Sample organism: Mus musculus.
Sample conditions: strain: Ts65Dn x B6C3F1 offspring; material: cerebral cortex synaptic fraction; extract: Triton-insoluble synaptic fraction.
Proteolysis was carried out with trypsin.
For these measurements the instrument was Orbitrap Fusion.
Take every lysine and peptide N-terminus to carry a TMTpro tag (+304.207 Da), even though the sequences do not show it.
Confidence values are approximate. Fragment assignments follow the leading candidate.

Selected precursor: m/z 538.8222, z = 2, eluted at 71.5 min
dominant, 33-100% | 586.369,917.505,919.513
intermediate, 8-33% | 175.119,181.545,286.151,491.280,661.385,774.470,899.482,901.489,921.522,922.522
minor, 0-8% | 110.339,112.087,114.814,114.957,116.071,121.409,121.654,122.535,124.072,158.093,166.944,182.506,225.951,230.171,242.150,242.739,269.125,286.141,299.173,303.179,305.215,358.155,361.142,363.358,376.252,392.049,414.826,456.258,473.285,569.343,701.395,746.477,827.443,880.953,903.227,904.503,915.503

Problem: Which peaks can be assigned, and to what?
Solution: 112.09 imm(R-NH3); 158.09 y1-NH3; 175.12 y1; 242.15 LQ internal; 286.14 DLG internal; 286.15 y2-NH3; 299.17 GLQ internal; 303.18 y2; 305.22 tag ion; 376.25 b1; 456.26 y4-NH3; 473.29 y4; 491.28 b2; 569.34 y5-NH3; 586.37 y5; 661.39 b4; 701.40 y6; 746.48 a5; 774.47 b5

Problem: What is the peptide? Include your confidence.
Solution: ADLGLQR, probability 98%

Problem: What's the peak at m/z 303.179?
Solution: The annotation at m/z 303.179 is y2, which stands for the last 2 residues (QR), charge 1+.

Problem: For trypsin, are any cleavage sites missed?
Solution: None.

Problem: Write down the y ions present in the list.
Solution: y1, y2, y4, y5 and y6.